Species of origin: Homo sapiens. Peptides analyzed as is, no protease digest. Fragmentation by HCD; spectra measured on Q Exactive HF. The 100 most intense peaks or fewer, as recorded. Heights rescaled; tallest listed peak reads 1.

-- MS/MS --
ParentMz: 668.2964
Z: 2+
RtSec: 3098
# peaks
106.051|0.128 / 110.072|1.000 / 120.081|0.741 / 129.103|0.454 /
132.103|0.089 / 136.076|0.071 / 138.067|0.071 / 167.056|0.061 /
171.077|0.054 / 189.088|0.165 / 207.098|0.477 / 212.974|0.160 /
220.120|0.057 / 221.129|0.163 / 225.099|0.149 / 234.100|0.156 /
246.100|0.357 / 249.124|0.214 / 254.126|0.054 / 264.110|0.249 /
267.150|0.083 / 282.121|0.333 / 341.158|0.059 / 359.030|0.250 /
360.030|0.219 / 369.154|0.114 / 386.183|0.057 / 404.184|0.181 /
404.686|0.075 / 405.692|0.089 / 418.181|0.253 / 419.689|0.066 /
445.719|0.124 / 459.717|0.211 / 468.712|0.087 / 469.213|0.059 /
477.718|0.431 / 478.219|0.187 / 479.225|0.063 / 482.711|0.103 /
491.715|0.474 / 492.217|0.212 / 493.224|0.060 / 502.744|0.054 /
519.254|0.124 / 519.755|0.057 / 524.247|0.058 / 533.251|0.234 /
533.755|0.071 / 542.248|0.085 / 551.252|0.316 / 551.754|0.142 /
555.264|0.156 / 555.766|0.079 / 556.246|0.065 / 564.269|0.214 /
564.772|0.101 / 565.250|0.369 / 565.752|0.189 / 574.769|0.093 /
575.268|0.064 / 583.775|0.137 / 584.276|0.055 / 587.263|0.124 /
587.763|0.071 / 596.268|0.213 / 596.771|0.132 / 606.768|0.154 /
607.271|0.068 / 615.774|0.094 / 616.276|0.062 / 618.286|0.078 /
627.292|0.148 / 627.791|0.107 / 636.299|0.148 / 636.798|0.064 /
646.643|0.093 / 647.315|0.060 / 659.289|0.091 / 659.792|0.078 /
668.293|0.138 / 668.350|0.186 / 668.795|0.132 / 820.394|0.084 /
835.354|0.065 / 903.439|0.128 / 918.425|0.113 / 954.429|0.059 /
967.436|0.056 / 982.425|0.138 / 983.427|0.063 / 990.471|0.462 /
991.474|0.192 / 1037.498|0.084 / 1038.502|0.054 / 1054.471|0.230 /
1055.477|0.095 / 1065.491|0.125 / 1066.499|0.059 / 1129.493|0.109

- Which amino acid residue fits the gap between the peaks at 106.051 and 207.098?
  The interval measures 101.047 and matches threonine (T), residue mass 101.048.

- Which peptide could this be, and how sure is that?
  GSHSM(+15.99)RYFFTS (confidence 99%)

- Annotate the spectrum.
  * 106.05 = y1
* 110.07 = imm. H
* 120.08 = imm. F
* 136.08 = imm. Y
* 189.09 = y2-18
* 207.10 = y2
* 221.13 = internal FT-28
* 225.10 = internal SH
* 249.12 = internal FT
* 254.13 = a3
* 264.11 = b3-18
* 282.12 = b3
* 341.16 = a4
* 369.15 = b4
* 418.18 = b7^2
* 482.71 = b8-18^2
* 491.72 = b8^2
* 492.22 = b8^2 iso1
* 556.25 = b9-18^2
* 564.27 = y9-64^2
* 564.77 = y9-64^2 iso1
* 565.25 = b9^2
* 565.75 = b9^2 iso1
* 587.26 = y9-18^2
* 587.76 = y9-18^2 iso1
* 596.27 = y9^2
* 596.77 = y9^2 iso1
* 606.77 = b10-18^2
* 607.27 = b10-18^2 iso1
* 615.77 = b10^2
* 616.28 = b10^2 iso1
* 636.30 = precursor-64^2
* 636.80 = precursor-64^2 iso1
* 659.29 = precursor-18^2
* 659.79 = precursor-18^2 iso1
* 668.29 = precursor^2
* 668.80 = precursor^2 iso1
* 835.35 = b7
* 903.44 = y7-64
* 918.43 = b8-64
* 954.43 = a8
* 967.44 = y7
* 982.43 = b8
* 983.43 = b8 iso1
* 990.47 = y8-64
* 991.47 = y8-64 iso1
* 1054.47 = y8
* 1055.48 = y8 iso1
* 1065.49 = b9-64
* 1066.50 = b9-64 iso1
* 1129.49 = b9

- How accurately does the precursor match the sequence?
  Calculated m/z: 668.2930; error: +5.1 ppm.

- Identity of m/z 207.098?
  m/z 207.098, ion y2, the last 2 residues (TS), charge 1+.

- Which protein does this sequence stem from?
  HLA class I histocompatibility antigen, A alpha chain (HLA-A, P04439), residues 25 to 35.